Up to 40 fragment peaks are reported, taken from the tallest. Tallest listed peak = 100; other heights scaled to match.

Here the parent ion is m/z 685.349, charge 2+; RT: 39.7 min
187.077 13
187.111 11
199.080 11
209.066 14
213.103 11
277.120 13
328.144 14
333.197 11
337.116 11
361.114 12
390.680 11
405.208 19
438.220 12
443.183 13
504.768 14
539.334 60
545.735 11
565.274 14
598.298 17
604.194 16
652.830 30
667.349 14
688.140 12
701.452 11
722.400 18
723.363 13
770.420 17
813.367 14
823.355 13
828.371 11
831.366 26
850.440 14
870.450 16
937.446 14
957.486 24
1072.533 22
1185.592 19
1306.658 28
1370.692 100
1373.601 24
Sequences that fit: {"SPLDSTTEPPAVR": "90%"}
Modified residues: none
Chemical formula: C58H96N16O22
Matched intensity: 24%
Protein: SEC24 homolog C, COPII coat complex component (Sec24c, A0A0G2K626)
Residues: 981-993
Organism: Rattus norvegicus
Precursor neutral mass: 1368.683 Da
Stretches of unproven order: S1-P2, T6-E8, P9-R13
Peak assignments: {"539.334": "y5", "813.367": "b8-H2O", "831.366": "b8", "870.450": "y8", "957.486": "y9", "1072.533": "y10", "1185.592": "y11"}

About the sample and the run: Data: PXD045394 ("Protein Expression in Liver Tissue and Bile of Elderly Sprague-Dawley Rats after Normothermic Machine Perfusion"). Taxonomy: Rattus norvegicus. Recorded for this sample: strain: Sprague-Dawley; material: liver tissue. Digest: trypsin. The instrument in this experiment was impact II.